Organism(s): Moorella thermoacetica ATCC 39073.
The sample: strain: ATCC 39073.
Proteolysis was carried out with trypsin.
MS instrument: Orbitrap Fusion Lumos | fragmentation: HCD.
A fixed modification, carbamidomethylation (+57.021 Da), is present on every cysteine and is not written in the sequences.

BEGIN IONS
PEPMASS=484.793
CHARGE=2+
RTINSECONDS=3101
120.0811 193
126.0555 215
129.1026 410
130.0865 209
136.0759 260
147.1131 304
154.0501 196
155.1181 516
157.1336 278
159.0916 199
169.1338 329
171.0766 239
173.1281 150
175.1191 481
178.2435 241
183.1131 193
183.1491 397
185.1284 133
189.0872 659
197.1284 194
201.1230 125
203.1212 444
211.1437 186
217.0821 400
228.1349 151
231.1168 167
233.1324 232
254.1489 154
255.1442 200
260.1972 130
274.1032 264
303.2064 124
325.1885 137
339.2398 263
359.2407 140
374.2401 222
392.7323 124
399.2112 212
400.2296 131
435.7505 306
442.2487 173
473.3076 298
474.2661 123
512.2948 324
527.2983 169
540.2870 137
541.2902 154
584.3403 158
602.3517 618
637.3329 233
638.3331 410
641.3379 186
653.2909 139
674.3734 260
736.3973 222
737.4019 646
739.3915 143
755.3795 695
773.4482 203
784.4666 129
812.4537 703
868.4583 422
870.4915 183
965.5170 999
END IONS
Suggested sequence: ALS[-18.0106]LEVAGVK
Conf.: likely, 80%
Interpreted peaks: 147.1131 = y1, 303.2064 = y3, 374.2401 = y4, 473.3076 = y5, 602.3517 = y6, 392.7323 = y8²⁺, 185.1284 = b2, 254.1489 = b3, 129.1026 = y1-H2O, 130.0865 = y1-NH3, 584.3403 = y6-H2O, 157.1336 = a2